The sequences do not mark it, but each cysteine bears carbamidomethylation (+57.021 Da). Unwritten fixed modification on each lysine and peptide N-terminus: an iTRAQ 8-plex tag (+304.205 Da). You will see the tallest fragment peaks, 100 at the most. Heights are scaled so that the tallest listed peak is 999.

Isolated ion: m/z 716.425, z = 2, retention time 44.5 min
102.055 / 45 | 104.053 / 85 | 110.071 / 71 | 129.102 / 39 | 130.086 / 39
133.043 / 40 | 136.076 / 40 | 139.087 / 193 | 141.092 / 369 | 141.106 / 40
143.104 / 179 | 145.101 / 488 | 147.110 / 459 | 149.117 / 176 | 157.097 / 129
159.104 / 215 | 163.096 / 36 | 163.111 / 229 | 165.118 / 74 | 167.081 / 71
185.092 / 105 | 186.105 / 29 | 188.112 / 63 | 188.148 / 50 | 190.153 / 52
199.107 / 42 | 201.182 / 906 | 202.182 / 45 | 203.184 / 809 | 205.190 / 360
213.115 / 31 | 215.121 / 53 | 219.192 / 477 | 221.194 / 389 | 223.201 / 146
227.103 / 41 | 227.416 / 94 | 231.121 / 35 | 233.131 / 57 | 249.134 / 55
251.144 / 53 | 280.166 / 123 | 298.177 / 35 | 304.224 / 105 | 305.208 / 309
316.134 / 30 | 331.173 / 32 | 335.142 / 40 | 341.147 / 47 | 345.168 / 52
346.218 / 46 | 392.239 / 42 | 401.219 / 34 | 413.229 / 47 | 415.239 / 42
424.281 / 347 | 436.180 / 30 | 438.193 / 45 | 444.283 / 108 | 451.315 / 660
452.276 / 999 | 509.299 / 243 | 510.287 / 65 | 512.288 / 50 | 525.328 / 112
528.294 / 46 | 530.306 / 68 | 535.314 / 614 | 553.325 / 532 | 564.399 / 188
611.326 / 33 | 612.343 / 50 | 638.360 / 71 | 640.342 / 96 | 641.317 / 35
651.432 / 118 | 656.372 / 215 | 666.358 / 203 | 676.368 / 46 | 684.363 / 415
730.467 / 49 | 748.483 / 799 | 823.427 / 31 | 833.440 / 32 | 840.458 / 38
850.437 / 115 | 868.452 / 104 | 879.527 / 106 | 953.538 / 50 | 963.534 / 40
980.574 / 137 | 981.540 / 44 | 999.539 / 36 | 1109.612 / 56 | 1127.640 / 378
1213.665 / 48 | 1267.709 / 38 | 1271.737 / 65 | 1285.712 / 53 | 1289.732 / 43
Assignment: FTMPSLK
Assignment confidence: very strong, 99%
Could also be: none close
Modified residues: only the fixed ones; Formula: C52[13C]14H110N14[15N]2O16S; Theoretical neutral mass: 1430.8417 Da; Cleavages seen: 6 of 6; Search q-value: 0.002; Observed mass: 1430.835 Da; Residues whose order the peaks leave open: none
Marked peaks:
m/z 452.276: b1
m/z 748.483: y4
m/z 451.315: y1
m/z 535.314: b2-H2O
m/z 553.325: b2
m/z 684.363: b3
m/z 424.281: a1
m/z 656.372: a3
m/z 666.358: b3-H2O
m/z 564.399: y2
m/z 980.574: y6
m/z 280.166: int PSL-H2O
m/z 651.432: y3
m/z 850.437: b5-H2O
m/z 525.328: a2
m/z 879.527: y5
m/z 868.452: b5
m/z 104.053: imm. M
m/z 953.538: a6
m/z 730.467: y4-H2O
m/z 981.540: b6
m/z 963.534: b6-H2O
m/z 840.458: a5
m/z 298.177: int PSL

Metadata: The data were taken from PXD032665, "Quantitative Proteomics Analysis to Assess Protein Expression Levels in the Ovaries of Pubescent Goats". The sample analysed here came from Capra hircus. Recorded for this sample: strain: Anhui white goat; material: ovary; itraq mix: prepubertal and pubertal ovaries. The proteins were cleaved with trypsin. Data were collected on Q Exactive HF.